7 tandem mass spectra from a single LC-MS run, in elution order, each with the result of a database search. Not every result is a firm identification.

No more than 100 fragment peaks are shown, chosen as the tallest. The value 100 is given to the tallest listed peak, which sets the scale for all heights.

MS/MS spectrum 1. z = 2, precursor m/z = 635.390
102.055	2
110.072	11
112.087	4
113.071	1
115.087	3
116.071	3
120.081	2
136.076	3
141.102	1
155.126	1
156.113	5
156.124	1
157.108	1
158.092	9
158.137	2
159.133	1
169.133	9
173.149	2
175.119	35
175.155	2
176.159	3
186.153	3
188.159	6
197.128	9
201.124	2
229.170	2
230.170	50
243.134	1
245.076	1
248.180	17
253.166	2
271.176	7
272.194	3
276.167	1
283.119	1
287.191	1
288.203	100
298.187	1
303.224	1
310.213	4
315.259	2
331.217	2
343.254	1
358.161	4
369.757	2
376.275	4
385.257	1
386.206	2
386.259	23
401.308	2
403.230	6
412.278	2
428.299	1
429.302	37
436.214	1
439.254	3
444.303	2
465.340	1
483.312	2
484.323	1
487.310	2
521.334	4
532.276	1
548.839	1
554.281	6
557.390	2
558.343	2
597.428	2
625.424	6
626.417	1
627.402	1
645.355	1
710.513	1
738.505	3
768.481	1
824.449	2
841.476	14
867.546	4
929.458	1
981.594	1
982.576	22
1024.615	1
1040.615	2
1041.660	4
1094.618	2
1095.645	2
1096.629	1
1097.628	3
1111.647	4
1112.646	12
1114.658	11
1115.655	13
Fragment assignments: 102.055 -> immonium E | 112.087 -> immonium R-NH3 | 157.108 -> y1-H2O | 158.092 -> y1-NH3 | 169.133 -> internal PV-CO | 175.119 -> y1 | 197.128 -> internal PV | 230.170 -> cleaved tag | 243.134 -> internal LE | 245.076 -> internal ED | 271.176 -> y2-NH3 | 288.203 -> y2 | 310.213 -> internal PVL | 358.161 -> internal LED | 369.757 -> b5^2 | 386.206 -> y3-NH3 | 401.308 -> a2 | 403.230 -> y3 | 412.278 -> b2-NH3 | 429.302 -> b2 | 439.254 -> internal PVLE | 532.276 -> y4 | 554.281 -> internal PVLED | 597.428 -> a4 | 625.424 -> b4 | 645.355 -> y5 | 710.513 -> a5 | 738.505 -> b5 | 824.449 -> y7-NH3 | 841.476 -> y7 | 867.546 -> b6 | 982.576 -> b7
Assignment: AK[TMT6plex]PVLEDLR (99%)
Calculated monoisotopic mass: 1268.7655 Da | Protein match: Apolipoprotein A-I (APOA1, P15497) | Protein positions: 229-237

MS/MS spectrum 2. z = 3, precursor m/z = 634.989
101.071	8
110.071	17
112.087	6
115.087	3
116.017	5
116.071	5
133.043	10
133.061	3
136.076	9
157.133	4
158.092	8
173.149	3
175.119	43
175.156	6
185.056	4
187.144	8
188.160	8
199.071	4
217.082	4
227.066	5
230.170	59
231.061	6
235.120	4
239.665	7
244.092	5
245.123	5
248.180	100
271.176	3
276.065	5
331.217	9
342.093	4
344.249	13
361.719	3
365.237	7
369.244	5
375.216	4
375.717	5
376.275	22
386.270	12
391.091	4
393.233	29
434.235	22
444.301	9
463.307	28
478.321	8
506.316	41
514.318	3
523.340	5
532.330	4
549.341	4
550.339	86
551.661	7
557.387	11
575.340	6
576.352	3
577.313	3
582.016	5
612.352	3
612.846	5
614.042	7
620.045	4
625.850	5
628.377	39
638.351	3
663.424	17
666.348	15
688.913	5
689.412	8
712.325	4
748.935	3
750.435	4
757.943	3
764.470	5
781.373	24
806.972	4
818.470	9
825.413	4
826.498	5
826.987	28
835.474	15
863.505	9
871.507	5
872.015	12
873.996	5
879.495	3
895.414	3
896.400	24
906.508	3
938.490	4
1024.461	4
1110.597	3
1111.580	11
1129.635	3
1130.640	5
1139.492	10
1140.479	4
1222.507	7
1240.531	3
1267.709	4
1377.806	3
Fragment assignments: 101.071 -> immonium Q | 133.043 -> immonium C(cam) | 136.076 -> immonium Y | 230.170 -> cleaved tag | 365.237 -> a1 | 376.275 -> y1 | 391.091 -> internal C[Carbamidomethyl]DN[Deamidated] | 393.233 -> b1 | 463.307 -> y2 | 478.321 -> a2 | 506.316 -> b2 | 532.330 -> y3-H2O | 550.339 -> y3 | 638.351 -> a3 | 663.424 -> y4 | 666.348 -> b3 | 764.470 -> y5 | 781.373 -> b4 | 879.495 -> y6 | 896.400 -> b5 | 1024.461 -> b6 | 1139.492 -> b7 | 1240.531 -> b8
Assignment: [TMT6plex]-YIC[Carbamidomethyl]DN[Deamidated]QDTISSK[TMT6plex] (95%)
Calculated monoisotopic mass: 1901.9446 Da | Protein match: Albumin (ALB, P02769) | Protein positions: 286-297

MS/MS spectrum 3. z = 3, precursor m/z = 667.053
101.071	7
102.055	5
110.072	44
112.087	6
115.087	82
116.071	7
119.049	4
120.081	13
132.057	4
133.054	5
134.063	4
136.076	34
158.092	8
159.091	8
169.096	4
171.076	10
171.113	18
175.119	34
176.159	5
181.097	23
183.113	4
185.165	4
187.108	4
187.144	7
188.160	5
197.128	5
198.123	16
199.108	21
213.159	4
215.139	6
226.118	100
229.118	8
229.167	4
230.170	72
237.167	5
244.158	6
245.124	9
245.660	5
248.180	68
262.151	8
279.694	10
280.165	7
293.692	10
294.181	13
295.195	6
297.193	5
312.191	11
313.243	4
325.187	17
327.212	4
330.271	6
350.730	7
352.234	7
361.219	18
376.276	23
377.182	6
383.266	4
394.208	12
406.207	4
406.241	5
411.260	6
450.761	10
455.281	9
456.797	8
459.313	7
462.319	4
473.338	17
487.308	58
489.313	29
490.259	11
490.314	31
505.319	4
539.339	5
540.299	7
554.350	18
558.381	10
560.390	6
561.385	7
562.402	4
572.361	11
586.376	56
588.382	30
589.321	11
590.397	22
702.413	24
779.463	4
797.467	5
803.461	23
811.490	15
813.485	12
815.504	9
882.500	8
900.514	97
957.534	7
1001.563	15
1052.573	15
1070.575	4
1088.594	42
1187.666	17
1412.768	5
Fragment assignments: nothing assigned
Assignment: no confident match

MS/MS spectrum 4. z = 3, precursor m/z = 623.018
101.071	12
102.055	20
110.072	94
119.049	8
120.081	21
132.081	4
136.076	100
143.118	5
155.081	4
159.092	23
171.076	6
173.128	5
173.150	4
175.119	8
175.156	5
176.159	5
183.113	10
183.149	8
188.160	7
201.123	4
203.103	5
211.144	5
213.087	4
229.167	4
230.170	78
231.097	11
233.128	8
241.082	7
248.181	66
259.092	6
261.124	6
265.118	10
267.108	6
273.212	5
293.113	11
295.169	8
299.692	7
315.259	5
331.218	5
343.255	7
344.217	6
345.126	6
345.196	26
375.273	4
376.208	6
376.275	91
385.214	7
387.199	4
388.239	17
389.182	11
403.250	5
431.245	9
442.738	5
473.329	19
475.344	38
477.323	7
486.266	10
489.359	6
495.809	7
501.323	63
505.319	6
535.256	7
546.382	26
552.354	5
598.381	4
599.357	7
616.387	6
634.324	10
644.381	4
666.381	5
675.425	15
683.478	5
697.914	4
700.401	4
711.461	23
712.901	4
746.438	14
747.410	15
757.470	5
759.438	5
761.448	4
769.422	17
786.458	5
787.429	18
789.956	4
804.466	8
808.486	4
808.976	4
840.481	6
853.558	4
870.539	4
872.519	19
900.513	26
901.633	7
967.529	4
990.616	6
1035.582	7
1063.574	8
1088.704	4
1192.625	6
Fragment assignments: 102.055 -> immonium E | 136.076 -> immonium Y | 230.170 -> cleaved tag | 376.275 -> y1 | 385.214 -> b7-H2O^2 | 387.199 -> b3 | 475.344 -> y2 | 486.266 -> b4 | 546.382 -> y3 | 599.357 -> b5 | 675.425 -> y4 | 700.401 -> b6 | 759.438 -> a7 | 769.422 -> b7-H2O | 786.458 -> y5-H2O | 787.429 -> b7 | 804.466 -> y5 | 872.519 -> a8 | 900.513 -> b8 | 967.529 -> y6 | 1035.582 -> a9 | 1063.574 -> b9 | 1192.625 -> b10
Assignment: RTEVLTSLYEEAVK[TMT6plex] (99%)
Calculated monoisotopic mass: 1866.0301 Da | Protein match: Alpha-2-macroglobulin (A2M, Q7SIH1) | Protein positions: 1200-1213

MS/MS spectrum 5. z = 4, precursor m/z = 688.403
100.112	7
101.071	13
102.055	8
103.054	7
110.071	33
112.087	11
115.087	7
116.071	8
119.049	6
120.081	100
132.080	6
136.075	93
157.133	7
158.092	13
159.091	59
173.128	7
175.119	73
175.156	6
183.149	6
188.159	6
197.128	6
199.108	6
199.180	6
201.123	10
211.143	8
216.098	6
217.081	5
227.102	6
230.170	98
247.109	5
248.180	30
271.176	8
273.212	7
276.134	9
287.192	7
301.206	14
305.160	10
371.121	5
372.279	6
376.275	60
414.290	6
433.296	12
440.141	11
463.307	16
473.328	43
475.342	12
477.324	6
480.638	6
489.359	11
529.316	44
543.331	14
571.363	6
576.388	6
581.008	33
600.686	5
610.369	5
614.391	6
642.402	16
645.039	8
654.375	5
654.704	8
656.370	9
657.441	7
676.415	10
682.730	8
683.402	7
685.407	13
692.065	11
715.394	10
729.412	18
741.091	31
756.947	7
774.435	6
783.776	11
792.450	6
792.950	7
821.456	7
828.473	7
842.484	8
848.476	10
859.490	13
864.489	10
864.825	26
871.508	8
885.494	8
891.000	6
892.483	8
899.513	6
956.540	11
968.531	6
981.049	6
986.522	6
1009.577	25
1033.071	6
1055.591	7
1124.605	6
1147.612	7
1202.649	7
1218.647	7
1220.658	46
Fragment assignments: 101.071 -> immonium Q | 112.087 -> immonium R-NH3 | 120.081 -> immonium F | 136.075 -> immonium Y | 158.092 -> y1-NH3 | 159.091 -> immonium W | 175.119 -> y1 | 230.170 -> cleaved tag | 271.176 -> y2-NH3 | 273.212 -> a1 | 301.206 -> b1 | 414.290 -> b2 | 480.638 -> b9^3 | 529.316 -> b3 | 581.008 -> b11^3 | 642.402 -> b4 | 654.375 -> b13^3 | 654.704 -> b13^3 13C | 676.415 -> y5 | 692.065 -> b14^3 | 741.091 -> b15^3 | 783.776 -> b16^3 | 821.456 -> b17^3 | 891.000 -> b12-NH3^2 | 899.513 -> b12^2 | 981.049 -> b13^2 | 1009.577 -> y8 | 1124.605 -> y9
Assignment: [TMT6plex]-ALDLINK[TMT6plex]GRWDGYLFQLLR via the M+1 peak (98%)
Calculated monoisotopic mass: 2748.5845 Da

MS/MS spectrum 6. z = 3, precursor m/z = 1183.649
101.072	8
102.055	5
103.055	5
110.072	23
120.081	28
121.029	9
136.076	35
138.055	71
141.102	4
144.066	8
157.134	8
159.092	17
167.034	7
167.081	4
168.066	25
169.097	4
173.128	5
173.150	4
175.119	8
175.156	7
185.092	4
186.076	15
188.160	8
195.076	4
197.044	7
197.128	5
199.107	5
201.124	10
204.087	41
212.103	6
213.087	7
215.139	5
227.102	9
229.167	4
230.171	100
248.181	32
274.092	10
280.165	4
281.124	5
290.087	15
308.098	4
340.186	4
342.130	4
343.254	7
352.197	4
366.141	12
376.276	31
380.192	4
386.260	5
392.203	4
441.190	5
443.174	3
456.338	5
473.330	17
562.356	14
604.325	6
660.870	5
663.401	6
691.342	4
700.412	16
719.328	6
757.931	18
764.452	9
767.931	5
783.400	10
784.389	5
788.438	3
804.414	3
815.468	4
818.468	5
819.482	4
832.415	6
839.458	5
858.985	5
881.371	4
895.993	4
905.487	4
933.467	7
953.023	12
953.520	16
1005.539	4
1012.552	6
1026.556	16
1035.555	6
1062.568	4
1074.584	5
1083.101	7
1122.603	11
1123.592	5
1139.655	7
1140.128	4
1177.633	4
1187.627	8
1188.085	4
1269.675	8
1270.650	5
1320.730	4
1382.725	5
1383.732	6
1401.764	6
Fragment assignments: 101.072 -> immonium Q | 102.055 -> immonium E | 120.081 -> immonium F | 136.076 -> immonium Y | 159.092 -> immonium W | 230.171 -> cleaved tag | 343.254 -> b1 | 376.276 -> y1 | 456.338 -> b2 | 562.356 -> y2 | 663.401 -> y3 | 700.412 -> b4 | 757.931 -> b9^2 | 764.452 -> y4 | 839.458 -> b10^2 | 895.993 -> b11^2 | 953.023 -> b12^2 | 953.520 -> b12^2 13C | 1026.556 -> b13^2 | 1035.555 -> y7 | 1083.101 -> b14^2 | 1122.603 -> y8 | 1139.655 -> b15^2 | 1269.675 -> y9 | 1383.732 -> b20-NH3^2
Assignment: [TMT6plex]-ILEDVK[TMT6plex]QDDYLNFILFSGDVTTWK[TMT6plex] via the M+2 peak (98%)
Calculated monoisotopic mass: 3545.9266 Da | Protein match: Inter-alpha-trypsin inhibitor heavy chain H3 (ITIH3, P56652) | Protein positions: 310-333

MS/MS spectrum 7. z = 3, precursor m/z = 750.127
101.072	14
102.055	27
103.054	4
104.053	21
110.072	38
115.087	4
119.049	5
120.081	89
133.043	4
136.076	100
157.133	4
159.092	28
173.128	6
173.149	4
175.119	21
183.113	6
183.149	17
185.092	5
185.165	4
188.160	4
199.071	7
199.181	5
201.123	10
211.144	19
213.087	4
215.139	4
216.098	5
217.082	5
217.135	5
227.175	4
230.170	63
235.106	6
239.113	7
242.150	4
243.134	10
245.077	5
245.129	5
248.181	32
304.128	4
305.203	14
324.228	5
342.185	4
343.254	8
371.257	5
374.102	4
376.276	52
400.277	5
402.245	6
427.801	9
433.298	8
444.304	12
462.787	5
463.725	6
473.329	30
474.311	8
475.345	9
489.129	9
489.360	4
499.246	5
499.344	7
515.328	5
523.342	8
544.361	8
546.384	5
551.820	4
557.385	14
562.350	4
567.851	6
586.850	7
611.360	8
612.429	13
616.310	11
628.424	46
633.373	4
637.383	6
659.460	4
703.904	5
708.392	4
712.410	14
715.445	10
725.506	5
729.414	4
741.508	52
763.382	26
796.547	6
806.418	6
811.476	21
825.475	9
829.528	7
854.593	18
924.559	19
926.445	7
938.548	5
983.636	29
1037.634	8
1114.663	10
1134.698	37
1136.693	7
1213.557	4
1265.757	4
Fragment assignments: 102.055 -> immonium E | 104.053 -> immonium M | 110.072 -> immonium H | 175.119 -> y1 | 230.170 -> cleaved tag | 324.228 -> internal PLL | 342.185 -> internal MPL | 343.254 -> b1 | 444.304 -> b2 | 462.787 -> y8^2 | 474.311 -> y4 | 557.385 -> b3 | 567.851 -> y10^2 | 611.360 -> y5 | 628.424 -> b4 | 633.373 -> y11^2 | 712.410 -> y6 | 741.508 -> b5 | 811.476 -> y7 | 854.593 -> b6 | 924.559 -> y8 | 983.636 -> b7 | 1037.634 -> y9 | 1114.663 -> b8 | 1134.698 -> y10 | 1265.757 -> y11
Assignment: [TMT6plex]-ITIALLEMPLLVTHSIVR (99%)
Calculated monoisotopic mass: 2247.3591 Da | Protein match: Pregnancy zone protein (LOC506828, F1MJK3) | Protein positions: 1120-1137 | Specificity: one end was not made by the enzyme

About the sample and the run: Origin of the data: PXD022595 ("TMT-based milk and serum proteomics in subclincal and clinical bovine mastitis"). The sample derives from Bos taurus. Sample conditions: material: serum. Peptides were produced with trypsin as the protease. MS used: Q Exactive.